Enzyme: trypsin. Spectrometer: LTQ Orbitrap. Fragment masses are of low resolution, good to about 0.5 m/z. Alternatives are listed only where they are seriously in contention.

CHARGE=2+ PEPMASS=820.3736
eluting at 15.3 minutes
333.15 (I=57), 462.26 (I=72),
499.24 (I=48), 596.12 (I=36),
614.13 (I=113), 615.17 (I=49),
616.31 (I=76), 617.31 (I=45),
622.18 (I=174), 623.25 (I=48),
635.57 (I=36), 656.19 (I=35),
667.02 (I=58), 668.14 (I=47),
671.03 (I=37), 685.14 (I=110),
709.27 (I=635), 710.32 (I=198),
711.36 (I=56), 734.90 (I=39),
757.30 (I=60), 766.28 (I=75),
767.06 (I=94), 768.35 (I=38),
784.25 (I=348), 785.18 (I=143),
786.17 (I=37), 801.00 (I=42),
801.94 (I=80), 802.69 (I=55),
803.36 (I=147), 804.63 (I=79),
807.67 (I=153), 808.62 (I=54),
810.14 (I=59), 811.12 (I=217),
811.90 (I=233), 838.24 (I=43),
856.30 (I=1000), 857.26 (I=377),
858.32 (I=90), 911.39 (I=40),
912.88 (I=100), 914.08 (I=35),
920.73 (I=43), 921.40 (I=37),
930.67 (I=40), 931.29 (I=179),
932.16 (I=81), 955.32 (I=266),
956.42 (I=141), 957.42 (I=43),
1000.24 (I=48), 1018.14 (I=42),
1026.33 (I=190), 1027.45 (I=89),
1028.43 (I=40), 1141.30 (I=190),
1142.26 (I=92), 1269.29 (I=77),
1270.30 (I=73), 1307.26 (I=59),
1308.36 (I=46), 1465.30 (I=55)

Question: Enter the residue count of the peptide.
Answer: Number of residues: 15.

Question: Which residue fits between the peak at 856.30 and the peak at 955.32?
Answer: gap=99.02; residue=valine (V); residue mass=99.07

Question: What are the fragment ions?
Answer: y3 +GTR 333.15, y5 +C[Carbamidomethyl]E 622.18, y6 +S 709.27, y7 +F 856.30, y8 +V 955.32, y9 +A 1026.33, y10 +D 1141.30, b5 499.24, b6 +D 614.13, b7 +A 685.14, b8 +V 784.25, b9 +F 931.29, y7-18 838.24, b6-18 596.12, b8-18 766.28, p-18^2+ 811.12, b6 M+1 615.17, y5 M+1 623.25, y6 M+1 710.32, b8 M+1 785.18, y7 M+1 857.26, b9 M+1 932.16, y8 M+1 956.42, y9 M+1 1027.45, y10 M+1 1142.26

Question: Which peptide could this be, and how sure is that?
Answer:
1. LGAEQDAVFSC[Carbamidomethyl]EGTR: 0.99

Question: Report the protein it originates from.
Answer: M20/M25/M40 family metallo-hydrolase (GJQ57_19600, A0A7X2HQP0, Ralstonia pickettii), residues 203 to 217 (other genes whose proteins hold it: 2).

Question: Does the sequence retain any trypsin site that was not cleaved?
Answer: No, none.

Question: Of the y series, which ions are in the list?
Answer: y3, y5, y6, y7, y8, y9 and y10.

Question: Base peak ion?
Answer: Ion y7 is the peak at m/z 856.30: the last 7 residues (FSCEGTR), charge 1+.